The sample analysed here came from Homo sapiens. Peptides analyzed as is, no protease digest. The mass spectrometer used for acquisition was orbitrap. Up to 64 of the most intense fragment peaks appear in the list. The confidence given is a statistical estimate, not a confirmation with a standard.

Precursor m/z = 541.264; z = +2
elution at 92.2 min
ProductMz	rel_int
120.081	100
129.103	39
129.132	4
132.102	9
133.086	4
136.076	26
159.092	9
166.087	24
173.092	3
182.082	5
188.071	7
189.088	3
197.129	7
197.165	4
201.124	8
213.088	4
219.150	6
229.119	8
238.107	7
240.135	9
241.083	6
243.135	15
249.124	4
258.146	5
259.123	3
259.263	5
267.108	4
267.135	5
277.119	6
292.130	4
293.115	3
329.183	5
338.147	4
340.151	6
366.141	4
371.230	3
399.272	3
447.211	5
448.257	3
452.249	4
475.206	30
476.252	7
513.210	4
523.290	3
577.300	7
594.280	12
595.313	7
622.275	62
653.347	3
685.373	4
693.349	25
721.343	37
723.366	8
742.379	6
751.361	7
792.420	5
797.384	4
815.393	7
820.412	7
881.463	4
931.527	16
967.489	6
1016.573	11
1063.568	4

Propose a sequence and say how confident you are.
[Gln->pyro-Glu]-QEVFEKATF (confidence 99%)

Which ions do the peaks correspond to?
* 120.081 = imm F
* 166.087 = y1
* 213.088 = a2
* 241.083 = b2
* 249.124 = y2-18
* 267.135 = y2
* 329.183 = EKA internal
* 340.151 = b3
* 448.257 = y4-18
* 476.252 = FEKA internal
* 577.300 = y5-18
* 595.313 = y5
* 742.379 = y6
* 797.384 = b7-18
* 815.393 = b7
Further peaks fit a co-eluting peptide: HEAHFVVEL [z=2] - y1 132.102, b2 267.108, b3 338.147, b4 475.206, b5 622.275, b6 721.343, b7 820.412